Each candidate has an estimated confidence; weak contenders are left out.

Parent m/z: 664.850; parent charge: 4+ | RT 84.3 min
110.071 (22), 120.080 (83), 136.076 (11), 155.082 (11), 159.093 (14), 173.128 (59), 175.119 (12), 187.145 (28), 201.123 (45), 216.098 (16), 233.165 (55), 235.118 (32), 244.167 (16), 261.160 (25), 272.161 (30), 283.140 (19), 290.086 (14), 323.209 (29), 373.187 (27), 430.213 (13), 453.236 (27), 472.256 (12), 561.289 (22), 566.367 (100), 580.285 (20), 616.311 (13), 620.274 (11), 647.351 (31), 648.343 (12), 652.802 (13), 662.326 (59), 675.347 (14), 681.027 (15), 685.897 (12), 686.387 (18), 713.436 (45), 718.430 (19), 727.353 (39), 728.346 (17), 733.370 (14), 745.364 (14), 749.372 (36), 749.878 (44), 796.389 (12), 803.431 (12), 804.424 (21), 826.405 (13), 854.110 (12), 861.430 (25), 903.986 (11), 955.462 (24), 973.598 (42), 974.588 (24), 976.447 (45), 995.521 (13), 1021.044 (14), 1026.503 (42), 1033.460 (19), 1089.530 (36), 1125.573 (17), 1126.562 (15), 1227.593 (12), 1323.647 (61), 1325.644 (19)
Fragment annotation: 110.071 [Imm-H], 120.080 [Imm-F], 155.082 [b2], 175.119 [y1], 272.161 [SLA internal], 283.140 [b3], 430.213 [b4], 561.289 [b11++], 616.311 [b6], 620.274 [y5], 662.326 [y11++], 681.027 [y18+++], 733.370 [y6], 861.430 [y7], 903.986 [y16++], 976.447 [y8], 1021.044 [y18++], 1089.530 [y9], 1323.647 [y11]
Rank 1: PGQFSVPHSLALVPHLDQLC[+57.0215]VADR - near certain
Modifications: carbamidomethylation on C20
Calculated mass: 2655.3591 Da
Bonds covered: 13 of 23
Observed mass: 2655.371 Da
Residues the ladder does not order: P1-G2, S5-V6, P7-H8, S9-A11, L12-V13, P14-H15, C20-D23

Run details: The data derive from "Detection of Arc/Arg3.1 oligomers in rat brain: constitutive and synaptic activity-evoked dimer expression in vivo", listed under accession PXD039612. Species of origin: Rattus norvegicus. enzyme=trypsin. The peptide ions were fragmented by HCD; the mass spectrometer was Orbitrap Exploris 480.